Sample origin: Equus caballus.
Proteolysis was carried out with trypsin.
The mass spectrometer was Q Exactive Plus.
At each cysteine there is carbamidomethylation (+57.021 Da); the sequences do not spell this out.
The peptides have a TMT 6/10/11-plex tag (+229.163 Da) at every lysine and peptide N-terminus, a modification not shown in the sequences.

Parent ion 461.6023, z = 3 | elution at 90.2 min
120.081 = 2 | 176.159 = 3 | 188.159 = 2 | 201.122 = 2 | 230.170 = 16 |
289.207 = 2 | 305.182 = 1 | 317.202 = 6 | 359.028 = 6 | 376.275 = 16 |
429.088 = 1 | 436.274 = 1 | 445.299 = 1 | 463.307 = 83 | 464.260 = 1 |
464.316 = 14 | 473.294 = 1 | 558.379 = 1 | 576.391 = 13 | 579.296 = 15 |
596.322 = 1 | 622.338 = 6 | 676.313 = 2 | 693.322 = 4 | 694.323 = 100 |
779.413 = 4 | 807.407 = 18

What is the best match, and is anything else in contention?
SFDDLISK, confident

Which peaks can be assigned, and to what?
694.323 b4, 463.307 y2, 807.407 b5, 230.170 intact tag, 376.275 y1, 579.296 b3, 576.391 y3, 317.202 b1, 779.413 a5, 120.081 imm(F), 289.207 a1, 676.313 b4-18, 201.122 internal IS, 445.299 y2-18, 436.274 a2, 558.379 y3-18

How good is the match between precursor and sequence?
The theoretical value, m/z 461.6026, yields a relative error of -0.6 ppm.

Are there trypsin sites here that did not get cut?
None.

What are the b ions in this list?
b1, b3, b4 and b5.

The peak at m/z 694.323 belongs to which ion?
At m/z 694.323 the ion is b4, which denotes the first 4 residues (SFDD), charge 1+.